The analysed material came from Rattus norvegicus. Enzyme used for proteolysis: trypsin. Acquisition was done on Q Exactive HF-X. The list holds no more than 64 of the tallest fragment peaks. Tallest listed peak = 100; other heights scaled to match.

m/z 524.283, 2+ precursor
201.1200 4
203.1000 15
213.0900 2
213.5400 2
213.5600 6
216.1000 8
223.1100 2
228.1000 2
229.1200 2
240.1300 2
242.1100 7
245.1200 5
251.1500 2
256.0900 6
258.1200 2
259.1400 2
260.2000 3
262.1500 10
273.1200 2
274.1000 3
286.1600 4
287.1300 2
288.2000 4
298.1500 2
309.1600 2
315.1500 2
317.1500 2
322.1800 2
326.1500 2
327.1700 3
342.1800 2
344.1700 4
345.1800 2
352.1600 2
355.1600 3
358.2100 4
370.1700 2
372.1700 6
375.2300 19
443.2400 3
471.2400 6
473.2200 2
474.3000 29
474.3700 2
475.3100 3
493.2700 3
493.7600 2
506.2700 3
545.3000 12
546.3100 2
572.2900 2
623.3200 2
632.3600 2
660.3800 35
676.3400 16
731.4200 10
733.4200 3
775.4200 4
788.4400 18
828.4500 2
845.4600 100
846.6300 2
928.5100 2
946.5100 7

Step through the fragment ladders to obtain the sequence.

The neutral mass calculated from the precursor m/z 524.283 and charge 2+ is 1046.551 Da.

y series, read from the C-terminus, starting from water plus a proton (19.018):
y2 262.1500: +243.1322 = a gap, perhaps D + K, or R + S
y3 375.2300: +113.0800 = L/I
y4 474.3000: +99.0700 = V
y5 660.3800: +186.0800 = W
y6 731.4200: +71.0400 = A
y7 788.4400: +57.0200 = G
y8 845.4600: +57.0200 = G
y9 946.5100: +101.0500 = T
Last y -> MH+ (whole peptide): 101.05 = T

The b-ion series, read from the N-terminus, with a start of 1.007 (one proton):
b2 203.1000: +202.0927 = a gap, perhaps A + M, or C + V, or T + T
b? 317.1500: +114.0500 = perhaps N, or G + G

From these steps alone: TTGGAWVL<243.1322>. L stands for leucine or isoleucine, which have the same mass.

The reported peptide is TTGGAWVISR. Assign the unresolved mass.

243.1322 Da is SR, whose residues add up to 243.133.
Calculated mass 1046.551 Da; observed 1046.551 Da.

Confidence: 0.99
Identified fragments: b2 203.10 | b3-H2O 242.11 | y2-NH3 245.12 | y2 262.15 | b4 317.15 | y5-NH3^2 322.18 | y3-NH3 358.21 | b5-H2O 370.17 | y3 375.23 | y4 474.30 | y5 660.38 | y6 731.42 | y7 788.44 | y8-NH3 828.45 | y8 845.46 | y9-H2O 928.51 | y9 946.51